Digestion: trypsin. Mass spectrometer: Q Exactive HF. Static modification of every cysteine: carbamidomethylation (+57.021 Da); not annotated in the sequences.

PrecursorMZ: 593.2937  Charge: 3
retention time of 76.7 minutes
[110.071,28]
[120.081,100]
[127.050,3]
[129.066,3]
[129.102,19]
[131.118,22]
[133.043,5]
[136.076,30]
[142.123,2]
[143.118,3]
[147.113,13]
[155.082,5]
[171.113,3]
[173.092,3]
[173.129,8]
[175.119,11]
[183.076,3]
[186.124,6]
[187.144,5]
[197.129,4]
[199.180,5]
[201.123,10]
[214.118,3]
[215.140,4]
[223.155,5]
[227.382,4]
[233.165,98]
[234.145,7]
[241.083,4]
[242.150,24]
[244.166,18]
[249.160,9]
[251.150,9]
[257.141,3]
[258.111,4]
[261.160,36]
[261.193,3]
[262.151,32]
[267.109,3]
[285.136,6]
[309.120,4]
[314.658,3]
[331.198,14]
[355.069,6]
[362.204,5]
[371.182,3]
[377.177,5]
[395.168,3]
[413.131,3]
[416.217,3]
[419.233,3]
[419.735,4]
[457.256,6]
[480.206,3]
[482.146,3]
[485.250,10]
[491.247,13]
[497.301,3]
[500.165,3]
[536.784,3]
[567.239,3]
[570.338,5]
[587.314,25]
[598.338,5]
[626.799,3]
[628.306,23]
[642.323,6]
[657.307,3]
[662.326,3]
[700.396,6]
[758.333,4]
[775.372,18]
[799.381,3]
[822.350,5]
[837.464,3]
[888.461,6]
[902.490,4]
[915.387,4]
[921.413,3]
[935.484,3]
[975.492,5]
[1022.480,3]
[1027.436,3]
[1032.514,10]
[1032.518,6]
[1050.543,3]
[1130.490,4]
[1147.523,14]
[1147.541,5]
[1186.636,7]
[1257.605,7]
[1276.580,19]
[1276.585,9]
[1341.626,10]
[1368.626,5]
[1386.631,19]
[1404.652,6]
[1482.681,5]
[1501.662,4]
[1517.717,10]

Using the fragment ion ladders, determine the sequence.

Converting the precursor at m/z 593.2937 (3+) to neutral mass gives 1776.859 Da.

The y series goes from the C-terminus, and its starting value is water plus a proton (19.018):
y1 147.113: +128.095 = K
y2 234.145: +87.032 = S
y3 362.204: +128.059 = Q
y4 491.247: +129.043 = E
y5 628.306: +137.059 = H
y6 775.372: +147.066 = F
y7 888.461: +113.089 = L/I
y8 975.492: +87.031 = S
y9 1032.514: +57.022 = G
y10 1147.541: +115.027 = D
y11 1276.580: +129.039 = E
y12 1404.652: +128.072 = Q
y13 1517.717: +113.065 = L/I
The whole peptide (MH+) lies 260.15 above the last y ion, matching a mass that would fit F + L/I

That gives (260.15 Da)LQEDGSLFHEQSK; these steps do not settle the rest. Mass does not tell L from I, so L stands for either.

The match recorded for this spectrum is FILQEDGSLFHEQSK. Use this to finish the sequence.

Gap 260.15 -> FI (260.152)
Its calculated mass is 1776.868 Da, and the precursor gives 1776.859.

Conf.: 0.99
Identified fragments: 120.081 immonium F, 233.165 a2, 261.160 b2, 110.071 immonium H, 242.150 internal LQ, 628.306 y5, 129.102 y1-H2O, 1386.631 y12-H2O, 1276.580 y11, 775.372 y6, 147.113 y1, 491.247 y4, 201.123 internal SL, 485.250 internal SLFH, 1517.717 y13, 1032.514 y9, 173.129 internal SL-CO, 234.145 y2, 888.461 y7, 1404.652 y12, 285.136 internal FH, 362.204 y3, 1147.541 y10, 975.492 y8, 258.111 internal QE, 173.092 y3-NH3 2+, 267.109 internal HE, 314.658 y5 2+, 257.141 internal FH-CO, 395.168 internal HEQ